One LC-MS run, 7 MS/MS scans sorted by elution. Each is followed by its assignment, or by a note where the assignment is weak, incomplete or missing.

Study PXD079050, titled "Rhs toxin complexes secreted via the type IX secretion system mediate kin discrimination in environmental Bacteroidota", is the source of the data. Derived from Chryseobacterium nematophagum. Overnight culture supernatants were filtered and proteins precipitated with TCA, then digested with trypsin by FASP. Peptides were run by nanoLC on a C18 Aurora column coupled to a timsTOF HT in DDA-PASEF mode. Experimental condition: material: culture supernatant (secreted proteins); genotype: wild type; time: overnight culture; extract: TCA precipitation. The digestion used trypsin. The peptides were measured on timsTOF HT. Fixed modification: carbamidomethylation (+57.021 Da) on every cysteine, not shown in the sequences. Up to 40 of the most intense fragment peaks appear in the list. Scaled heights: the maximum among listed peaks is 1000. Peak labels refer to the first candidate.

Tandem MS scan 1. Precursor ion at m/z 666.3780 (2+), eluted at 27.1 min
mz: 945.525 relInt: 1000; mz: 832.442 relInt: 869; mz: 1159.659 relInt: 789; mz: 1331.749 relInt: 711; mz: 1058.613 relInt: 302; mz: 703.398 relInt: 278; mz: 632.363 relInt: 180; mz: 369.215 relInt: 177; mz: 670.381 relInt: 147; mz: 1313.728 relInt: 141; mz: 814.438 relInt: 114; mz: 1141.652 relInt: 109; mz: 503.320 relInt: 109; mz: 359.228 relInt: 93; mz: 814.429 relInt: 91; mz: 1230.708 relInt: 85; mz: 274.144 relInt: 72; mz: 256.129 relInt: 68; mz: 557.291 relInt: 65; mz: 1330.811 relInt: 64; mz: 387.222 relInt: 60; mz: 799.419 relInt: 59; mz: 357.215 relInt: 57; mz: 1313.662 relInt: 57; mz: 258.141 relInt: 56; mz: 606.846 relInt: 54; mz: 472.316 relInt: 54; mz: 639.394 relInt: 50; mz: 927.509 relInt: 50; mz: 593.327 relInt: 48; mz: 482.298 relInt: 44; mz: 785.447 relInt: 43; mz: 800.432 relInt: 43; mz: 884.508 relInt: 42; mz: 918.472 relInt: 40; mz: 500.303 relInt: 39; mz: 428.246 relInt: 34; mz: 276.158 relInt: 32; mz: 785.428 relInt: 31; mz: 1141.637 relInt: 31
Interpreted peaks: {"y2 +EK": 276.158, "y4 +KV": 503.320, "y5 +E": 632.363, "y6 +A": 703.398, "y7 +E": 832.442, "y8 +I": 945.525, "y9 +I": 1058.613, "y10 +T": 1159.659, "y11 +A": 1230.708, "b3 +TAT": 274.144, "b4 +I": 387.222, "b5 +I": 500.303, "b11 2+": 593.327, "y2-H2O": 258.141, "y3-H2O": 357.215, "y7-H2O": 814.429, "y8-H2O": 927.509, "y10-H2O": 1141.652, "y11-H2O 2+": 606.846, "b3-H2O": 256.129, "b4-H2O": 369.215, "b5-H2O": 482.298, "a4": 359.228, "a5": 472.316, "precursor": 1331.749}
Candidates:
* TATIIEAEKVEK - firm, 99%
Precursor error: +5.3 ppm | Share of listed intensity explained: 85% | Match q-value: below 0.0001

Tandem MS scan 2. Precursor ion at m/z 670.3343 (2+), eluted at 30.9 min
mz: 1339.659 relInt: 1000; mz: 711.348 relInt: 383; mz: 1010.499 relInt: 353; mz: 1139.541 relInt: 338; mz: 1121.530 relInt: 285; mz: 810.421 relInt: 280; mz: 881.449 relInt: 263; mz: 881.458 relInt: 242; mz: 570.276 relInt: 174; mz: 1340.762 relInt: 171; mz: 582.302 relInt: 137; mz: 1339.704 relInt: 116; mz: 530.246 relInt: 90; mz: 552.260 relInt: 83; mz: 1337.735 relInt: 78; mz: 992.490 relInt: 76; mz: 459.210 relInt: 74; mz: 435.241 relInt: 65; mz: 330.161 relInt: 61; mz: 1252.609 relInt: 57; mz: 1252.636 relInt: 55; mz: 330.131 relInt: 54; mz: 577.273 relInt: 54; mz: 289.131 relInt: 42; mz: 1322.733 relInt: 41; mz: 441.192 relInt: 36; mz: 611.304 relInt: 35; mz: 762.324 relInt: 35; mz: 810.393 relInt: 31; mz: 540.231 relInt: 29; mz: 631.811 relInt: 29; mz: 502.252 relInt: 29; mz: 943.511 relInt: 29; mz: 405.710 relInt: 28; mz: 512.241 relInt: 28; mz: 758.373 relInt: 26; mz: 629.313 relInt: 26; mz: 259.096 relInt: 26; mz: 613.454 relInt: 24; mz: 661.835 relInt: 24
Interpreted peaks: {"y3 +CKK": 435.241, "y4 +F": 582.302, "y5 +E": 711.348, "y6 +V": 810.421, "y6 2+": 405.710, "y7 +A": 881.458, "y8 +E": 1010.499, "y9 +E": 1139.541, "y9 2+": 570.276, "y10 +L": 1252.636, "b3 +SLE": 330.161, "b4 +E": 459.210, "b5 +A": 530.246, "b6 +V": 629.313, "y8-H2O": 992.490, "y9-H2O": 1121.530, "b4-H2O": 441.192, "b5-H2O": 512.241, "b6-H2O": 611.304, "a5": 502.252, "precursor": 1339.659, "int CK": 289.131, "int EEA": 330.131}
Candidates:
* SLEEAVEFCKK - firm, 99%
Precursor error: +3.8 ppm | Share of listed intensity explained: 78% | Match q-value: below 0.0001

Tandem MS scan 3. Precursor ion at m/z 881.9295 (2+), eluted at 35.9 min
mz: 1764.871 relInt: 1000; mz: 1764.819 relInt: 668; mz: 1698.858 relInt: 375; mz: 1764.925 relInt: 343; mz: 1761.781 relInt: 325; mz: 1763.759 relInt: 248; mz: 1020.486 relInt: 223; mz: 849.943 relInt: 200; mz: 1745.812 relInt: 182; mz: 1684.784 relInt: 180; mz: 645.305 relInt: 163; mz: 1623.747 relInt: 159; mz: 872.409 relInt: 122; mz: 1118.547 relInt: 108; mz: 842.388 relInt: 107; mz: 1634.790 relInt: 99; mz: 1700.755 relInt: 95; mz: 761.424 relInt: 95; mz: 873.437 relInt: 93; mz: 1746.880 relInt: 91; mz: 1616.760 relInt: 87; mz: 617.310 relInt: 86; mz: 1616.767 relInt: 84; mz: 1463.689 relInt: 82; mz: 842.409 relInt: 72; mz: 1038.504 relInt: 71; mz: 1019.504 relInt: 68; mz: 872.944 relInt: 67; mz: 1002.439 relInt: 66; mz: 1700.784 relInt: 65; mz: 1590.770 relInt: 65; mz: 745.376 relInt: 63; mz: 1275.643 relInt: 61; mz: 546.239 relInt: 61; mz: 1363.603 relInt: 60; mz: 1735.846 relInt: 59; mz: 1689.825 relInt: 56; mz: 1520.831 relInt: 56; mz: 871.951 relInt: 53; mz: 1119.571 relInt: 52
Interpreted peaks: {"y8": 1002.439, "b6": 761.424, "b13": 1616.760}
Candidates:
* KIQDLYATYM[+15.9949]NMQK - speculative, 35%
* KIQDLYATYMNM[+15.9949]QK - speculative, 20%

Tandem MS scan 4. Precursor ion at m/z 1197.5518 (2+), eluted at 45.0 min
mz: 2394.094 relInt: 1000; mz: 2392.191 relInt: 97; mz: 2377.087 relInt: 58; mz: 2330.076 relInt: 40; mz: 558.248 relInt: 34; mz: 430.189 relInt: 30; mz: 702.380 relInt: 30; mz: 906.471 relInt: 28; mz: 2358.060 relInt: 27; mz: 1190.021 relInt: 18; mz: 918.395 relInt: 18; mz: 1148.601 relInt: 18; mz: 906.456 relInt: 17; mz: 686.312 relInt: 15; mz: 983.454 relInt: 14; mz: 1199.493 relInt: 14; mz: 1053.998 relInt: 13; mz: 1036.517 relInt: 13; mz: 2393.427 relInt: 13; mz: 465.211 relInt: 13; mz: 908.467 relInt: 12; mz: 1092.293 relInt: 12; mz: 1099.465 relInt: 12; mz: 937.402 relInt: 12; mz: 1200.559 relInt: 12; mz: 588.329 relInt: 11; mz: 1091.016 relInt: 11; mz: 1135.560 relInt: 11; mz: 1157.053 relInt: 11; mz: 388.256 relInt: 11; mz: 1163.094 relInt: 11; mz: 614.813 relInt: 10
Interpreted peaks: {"y3 +LQK": 388.256, "y5 +EA": 588.329, "y6 +N": 702.380, "y8 +GF": 906.471, "y10 +IE": 1148.601, "y18 2+": 1053.998, "b5": 430.189, "b6 +Q": 558.248, "b7 +Q": 686.312, "b10 +SYY": 1099.465, "b9-H2O": 918.395, "precursor": 2394.094}
Candidates:
* TDAAAQQSYYM[+15.9949]IEGFNEALQK - good, 90%
Precursor error: +1.9 ppm | Share of listed intensity explained: 74% | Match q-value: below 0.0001

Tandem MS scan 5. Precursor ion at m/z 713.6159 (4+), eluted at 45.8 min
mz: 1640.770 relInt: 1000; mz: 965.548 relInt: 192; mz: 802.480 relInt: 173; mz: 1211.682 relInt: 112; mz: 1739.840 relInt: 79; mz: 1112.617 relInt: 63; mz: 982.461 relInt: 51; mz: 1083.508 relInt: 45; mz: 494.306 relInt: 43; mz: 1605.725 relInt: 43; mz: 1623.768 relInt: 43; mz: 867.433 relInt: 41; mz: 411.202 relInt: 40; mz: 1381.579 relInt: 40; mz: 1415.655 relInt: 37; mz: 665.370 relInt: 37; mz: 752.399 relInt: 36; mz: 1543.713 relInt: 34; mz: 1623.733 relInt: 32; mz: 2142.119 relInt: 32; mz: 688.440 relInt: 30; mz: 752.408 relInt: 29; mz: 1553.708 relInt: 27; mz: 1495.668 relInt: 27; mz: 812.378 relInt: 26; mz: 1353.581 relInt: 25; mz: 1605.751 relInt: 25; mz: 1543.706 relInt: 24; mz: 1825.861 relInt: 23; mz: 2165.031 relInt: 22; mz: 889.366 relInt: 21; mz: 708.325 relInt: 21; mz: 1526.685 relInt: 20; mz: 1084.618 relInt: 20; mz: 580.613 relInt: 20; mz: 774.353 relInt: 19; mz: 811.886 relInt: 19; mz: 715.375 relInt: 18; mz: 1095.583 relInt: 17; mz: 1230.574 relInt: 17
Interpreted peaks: {"y4": 494.306, "y6 +GN": 665.370, "y7 +S": 752.408, "y8 +D": 867.433, "y9 +D": 982.461, "y10 +T": 1083.508, "y11 +F": 1230.574, "y13 +GQ": 1415.655, "y13 2+": 708.325, "y14 +Q": 1543.713, "y15 +P": 1640.770, "y16 +V": 1739.840, "y16 3+": 580.613, "b6": 688.440, "b7 +N": 802.480, "b8 +Y": 965.548, "b9 +F": 1112.617, "b10 +V": 1211.682, "y14-NH3": 1526.685, "y15-NH3": 1623.733, "y15-H2O 2+": 811.886, "y15-NH3 2+": 812.378, "b9-NH3": 1095.583, "a9": 1084.618, "int PQGQ": 411.202}
Candidates:
* KLVIYANYFVPQGQFTDDSGNPHIK - firm, 99%
Precursor error: +0.1 ppm | Share of listed intensity explained: 84% | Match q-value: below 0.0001

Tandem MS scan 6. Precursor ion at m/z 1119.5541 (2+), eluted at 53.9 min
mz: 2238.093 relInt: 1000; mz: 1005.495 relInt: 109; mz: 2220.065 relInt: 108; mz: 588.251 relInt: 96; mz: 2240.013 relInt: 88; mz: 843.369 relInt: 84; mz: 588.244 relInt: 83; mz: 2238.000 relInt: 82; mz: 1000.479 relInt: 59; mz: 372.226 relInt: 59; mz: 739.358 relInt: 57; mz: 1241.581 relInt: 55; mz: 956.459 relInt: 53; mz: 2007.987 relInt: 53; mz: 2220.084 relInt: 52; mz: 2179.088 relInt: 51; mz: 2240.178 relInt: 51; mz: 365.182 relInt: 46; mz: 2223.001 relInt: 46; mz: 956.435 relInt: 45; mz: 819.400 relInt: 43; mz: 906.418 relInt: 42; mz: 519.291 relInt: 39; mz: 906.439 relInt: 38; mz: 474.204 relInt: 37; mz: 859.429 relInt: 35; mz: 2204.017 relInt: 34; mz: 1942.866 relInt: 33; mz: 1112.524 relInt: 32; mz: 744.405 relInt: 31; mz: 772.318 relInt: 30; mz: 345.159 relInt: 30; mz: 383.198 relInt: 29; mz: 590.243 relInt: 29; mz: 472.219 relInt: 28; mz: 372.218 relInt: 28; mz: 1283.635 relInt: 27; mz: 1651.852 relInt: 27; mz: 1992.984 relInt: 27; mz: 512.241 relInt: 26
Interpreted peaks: {"y6": 744.405, "y7 +D": 859.429, "y17": 2007.987, "b3 +MVN": 345.159, "b4 +E": 474.204, "b5 +N": 588.244, "b7 +PS": 772.318, "b8 +A": 843.369, "b9 +L": 956.459, "precursor": 2238.093}
Candidates:
* MVNENPSALYLFDQELAQR - good, 90%
Precursor error: +6.7 ppm | Share of listed intensity explained: 49% | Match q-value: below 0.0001

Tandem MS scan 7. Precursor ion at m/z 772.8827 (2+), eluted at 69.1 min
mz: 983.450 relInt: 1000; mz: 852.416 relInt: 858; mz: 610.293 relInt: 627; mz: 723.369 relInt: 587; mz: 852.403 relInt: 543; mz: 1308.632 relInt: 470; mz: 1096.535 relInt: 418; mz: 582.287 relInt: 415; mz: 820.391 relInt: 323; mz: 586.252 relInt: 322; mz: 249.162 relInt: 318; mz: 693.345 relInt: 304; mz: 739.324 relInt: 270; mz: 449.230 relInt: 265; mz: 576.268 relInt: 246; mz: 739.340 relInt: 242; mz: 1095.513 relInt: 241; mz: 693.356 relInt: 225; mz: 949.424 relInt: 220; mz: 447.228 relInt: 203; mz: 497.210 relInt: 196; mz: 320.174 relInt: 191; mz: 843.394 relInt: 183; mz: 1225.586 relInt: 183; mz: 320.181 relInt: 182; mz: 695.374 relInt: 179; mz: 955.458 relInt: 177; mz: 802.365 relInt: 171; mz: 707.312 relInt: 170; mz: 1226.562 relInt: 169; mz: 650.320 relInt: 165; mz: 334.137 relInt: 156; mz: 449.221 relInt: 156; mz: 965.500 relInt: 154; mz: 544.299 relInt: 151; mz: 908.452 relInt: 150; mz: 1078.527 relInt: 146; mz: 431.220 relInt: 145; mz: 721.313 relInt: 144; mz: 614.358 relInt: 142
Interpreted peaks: {"y3 +TSL": 320.181, "y4 +E": 449.221, "y6 +ML": 693.345, "b5": 610.293, "b6 +L": 723.369, "b7 +E": 852.416, "b8 +M": 983.450, "b9 +L": 1096.535, "b10 +E": 1225.586, "y5-H2O": 544.299, "b9-H2O": 1078.527, "a2": 249.162, "a5": 582.287, "a6": 695.374, "a8": 955.458, "int FGE": 334.137}
Candidates:
* IYFGELEMLETSL - firm, 99%
Precursor error: +1.8 ppm | Share of listed intensity explained: 51% | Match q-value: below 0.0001